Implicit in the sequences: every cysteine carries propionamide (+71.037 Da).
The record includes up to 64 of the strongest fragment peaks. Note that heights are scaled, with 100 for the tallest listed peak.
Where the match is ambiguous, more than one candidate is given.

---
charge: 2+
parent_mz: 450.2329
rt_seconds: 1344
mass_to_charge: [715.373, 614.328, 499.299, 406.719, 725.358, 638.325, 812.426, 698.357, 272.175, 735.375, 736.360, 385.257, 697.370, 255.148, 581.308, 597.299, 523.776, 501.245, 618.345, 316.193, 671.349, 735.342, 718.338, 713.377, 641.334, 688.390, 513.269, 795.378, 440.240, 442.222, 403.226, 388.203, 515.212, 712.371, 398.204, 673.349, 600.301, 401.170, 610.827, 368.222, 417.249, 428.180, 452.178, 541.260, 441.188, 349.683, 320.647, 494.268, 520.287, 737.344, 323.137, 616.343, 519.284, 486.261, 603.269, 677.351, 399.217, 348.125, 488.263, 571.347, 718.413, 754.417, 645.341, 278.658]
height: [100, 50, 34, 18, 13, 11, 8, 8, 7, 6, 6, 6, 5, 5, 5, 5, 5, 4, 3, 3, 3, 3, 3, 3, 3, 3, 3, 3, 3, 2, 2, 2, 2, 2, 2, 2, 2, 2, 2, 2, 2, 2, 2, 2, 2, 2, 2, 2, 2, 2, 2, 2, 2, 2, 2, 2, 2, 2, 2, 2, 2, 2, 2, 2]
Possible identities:
* SPTDNLPR	99%
Mods: none; Matched intensity: 69%; Bond coverage: 7 of 7; Species: Homo sapiens; Peptide ends: one end was not made by the enzyme; Order not fixed by the main ion series: none
Matched peaks: 715.373 (y6); 614.328 (y5); 499.299 (y4); 406.719 (y7(2+)); 725.358 (b7); 812.426 (y7); 698.357 (y6-17); 272.175 (y2); 385.257 (y3); 697.370 (y6-18); 255.148 (y2-17); 597.299 (y5-17); 515.212 (b5); 398.204 (y7-17(2+)); 401.170 (b4); 368.222 (y3-17); 428.180 (PTDN internal); 541.260 (PTDNL internal); 349.683 (y6-17(2+))

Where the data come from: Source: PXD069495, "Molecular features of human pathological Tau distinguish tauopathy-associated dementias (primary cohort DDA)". The biological source of the sample is Homo sapiens. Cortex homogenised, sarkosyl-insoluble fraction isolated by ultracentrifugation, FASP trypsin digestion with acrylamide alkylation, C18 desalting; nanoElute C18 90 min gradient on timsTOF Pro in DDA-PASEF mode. Recorded for this sample: material: cerebral cortex; clinical group: Alzheimer disease; extract: sarkosyl-insoluble fraction. Digested with trypsin. Instrument: timsTOF Pro.